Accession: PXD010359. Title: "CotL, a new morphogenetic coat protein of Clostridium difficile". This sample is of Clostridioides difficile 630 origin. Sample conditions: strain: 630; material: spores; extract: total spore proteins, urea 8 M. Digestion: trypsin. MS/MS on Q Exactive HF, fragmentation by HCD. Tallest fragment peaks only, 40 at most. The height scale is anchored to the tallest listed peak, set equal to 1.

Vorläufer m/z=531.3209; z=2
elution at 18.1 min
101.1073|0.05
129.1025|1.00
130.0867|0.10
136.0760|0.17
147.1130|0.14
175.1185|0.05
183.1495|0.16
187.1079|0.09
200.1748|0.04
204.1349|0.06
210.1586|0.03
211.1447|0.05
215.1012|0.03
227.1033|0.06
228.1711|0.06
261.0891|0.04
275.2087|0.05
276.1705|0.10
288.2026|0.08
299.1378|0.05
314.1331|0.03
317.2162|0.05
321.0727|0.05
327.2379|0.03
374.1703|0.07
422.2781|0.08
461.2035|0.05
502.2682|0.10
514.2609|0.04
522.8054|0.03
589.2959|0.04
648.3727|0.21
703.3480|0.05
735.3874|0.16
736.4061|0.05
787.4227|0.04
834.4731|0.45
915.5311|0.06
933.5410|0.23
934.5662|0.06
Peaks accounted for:
mz,ion
147.1130,y1 +K
275.2087,y2 +K
422.2781,y3 +F
648.3727,y5 +PE
834.4731,y7 +VS
933.5410,y8 +V
228.1711,b2 +KV
327.2379,b3 +V
915.5311,b8
129.1025,y1-H2O
130.0867,y1-NH3
210.1586,b2-H2O
211.1447,b2-NH3
101.1073,a1
200.1748,a2
522.8054,precursor-NH3 2+
314.1331,SPE internal
374.1703,PEF internal
461.2035,SPEF internal
502.2682,PEFK internal
Proposed peptide: KVVSPEFKK
ID confidence: almost certain
Precursor error: -0.8 ppm
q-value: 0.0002
From protein: Phosphoribosylformylglycinamidine synthase (purL, Q18CW3)
Measured neutral mass: 1060.627 Da
Order not fixed by the main ion series: P5-E6